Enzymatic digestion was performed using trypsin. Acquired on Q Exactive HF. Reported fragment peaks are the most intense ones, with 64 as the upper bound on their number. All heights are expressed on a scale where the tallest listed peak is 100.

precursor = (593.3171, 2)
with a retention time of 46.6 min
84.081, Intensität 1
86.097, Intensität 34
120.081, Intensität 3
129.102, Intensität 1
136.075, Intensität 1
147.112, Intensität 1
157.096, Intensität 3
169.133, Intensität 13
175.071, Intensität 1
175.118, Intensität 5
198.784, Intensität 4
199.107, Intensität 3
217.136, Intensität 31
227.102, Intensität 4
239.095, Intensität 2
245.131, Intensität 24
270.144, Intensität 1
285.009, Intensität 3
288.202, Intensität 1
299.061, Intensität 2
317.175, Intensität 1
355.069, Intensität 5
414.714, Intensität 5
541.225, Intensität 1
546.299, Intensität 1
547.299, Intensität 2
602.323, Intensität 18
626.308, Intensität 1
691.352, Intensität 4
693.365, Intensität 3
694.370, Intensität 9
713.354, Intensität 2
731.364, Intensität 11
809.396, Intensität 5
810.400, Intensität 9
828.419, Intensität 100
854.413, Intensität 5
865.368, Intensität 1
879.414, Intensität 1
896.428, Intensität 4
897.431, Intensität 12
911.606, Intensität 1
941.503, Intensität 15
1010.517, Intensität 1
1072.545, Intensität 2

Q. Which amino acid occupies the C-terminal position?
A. R, arginine.

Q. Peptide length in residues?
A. 10 residues.

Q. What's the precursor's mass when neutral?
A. Subtract 1.00728 from the m/z and multiply the result by 2: 1184.620 Da.

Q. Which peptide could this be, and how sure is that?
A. IMIPEGEQLR (prob. 0.99)

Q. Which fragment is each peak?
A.
86.097	immonium L/I
175.118	y1
199.107	int. PE-28
217.136	a2
227.102	int. PE
245.131	b2
288.202	y2
414.714	y7^2+
541.225	int. PEGEQ
602.323	y5
713.354	y6-18
731.364	y6
828.419	y7
941.503	y8
1072.545	y9

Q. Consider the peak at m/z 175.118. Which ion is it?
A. m/z 175.118 is labelled y1, which refers to the last residue (R), charge 1+.